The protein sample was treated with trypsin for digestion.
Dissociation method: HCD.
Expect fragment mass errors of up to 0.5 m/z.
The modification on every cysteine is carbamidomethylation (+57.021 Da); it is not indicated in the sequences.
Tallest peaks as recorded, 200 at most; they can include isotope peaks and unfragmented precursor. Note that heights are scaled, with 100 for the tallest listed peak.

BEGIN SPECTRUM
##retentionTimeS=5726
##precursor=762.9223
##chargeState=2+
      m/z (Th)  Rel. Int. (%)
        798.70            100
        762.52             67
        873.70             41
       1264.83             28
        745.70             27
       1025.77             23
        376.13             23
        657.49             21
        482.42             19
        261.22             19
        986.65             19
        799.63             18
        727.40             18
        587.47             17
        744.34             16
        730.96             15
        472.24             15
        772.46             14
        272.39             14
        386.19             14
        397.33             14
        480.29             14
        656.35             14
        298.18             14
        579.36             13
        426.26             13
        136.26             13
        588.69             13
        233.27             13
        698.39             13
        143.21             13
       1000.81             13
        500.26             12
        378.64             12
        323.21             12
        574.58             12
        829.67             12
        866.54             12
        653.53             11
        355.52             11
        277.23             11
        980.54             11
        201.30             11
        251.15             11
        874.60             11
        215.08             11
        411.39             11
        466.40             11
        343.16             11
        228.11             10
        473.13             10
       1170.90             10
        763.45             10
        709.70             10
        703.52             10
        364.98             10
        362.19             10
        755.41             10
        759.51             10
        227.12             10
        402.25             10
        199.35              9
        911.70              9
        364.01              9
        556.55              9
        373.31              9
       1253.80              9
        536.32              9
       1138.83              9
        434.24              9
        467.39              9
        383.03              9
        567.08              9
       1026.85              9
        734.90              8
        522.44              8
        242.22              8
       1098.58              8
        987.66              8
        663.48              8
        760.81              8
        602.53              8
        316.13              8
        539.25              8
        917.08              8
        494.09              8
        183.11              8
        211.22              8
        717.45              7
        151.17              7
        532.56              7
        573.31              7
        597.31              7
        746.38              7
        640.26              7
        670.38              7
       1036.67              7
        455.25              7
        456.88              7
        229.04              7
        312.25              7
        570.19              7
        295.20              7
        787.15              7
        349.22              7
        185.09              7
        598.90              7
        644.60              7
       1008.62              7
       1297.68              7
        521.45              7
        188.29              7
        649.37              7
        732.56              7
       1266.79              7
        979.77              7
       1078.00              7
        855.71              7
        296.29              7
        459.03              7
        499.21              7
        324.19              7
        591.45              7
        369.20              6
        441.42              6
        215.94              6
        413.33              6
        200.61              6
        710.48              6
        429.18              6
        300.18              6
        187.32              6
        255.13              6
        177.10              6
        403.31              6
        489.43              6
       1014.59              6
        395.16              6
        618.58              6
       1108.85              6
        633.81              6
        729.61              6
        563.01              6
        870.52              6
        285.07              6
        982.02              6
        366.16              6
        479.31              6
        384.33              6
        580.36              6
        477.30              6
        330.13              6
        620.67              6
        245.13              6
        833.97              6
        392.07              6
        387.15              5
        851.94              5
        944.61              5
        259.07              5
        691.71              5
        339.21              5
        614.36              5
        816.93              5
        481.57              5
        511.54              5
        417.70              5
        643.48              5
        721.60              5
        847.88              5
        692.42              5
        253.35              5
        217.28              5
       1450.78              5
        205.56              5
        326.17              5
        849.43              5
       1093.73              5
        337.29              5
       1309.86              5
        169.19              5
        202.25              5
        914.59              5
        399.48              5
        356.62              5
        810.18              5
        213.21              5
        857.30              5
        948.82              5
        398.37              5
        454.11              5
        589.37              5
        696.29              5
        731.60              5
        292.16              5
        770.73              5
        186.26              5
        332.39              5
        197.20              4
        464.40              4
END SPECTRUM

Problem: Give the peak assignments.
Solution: 402.25: y3 +NLR; 798.70: y7; 911.70: y8 +L; 1025.77: y9 +N; 1138.83: y10 +L; 1253.80: y11 +D; 272.39: b3 +GTI; 500.26: b5 +DL; 614.36: b6 +N; 727.40: b7 +L; 482.42: b5-H2O; 799.63: y7 isotope; 1026.85: y9 isotope

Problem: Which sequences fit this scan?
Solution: GTIDLNLPLADNLR
ID confidence: 0.99
Next best: -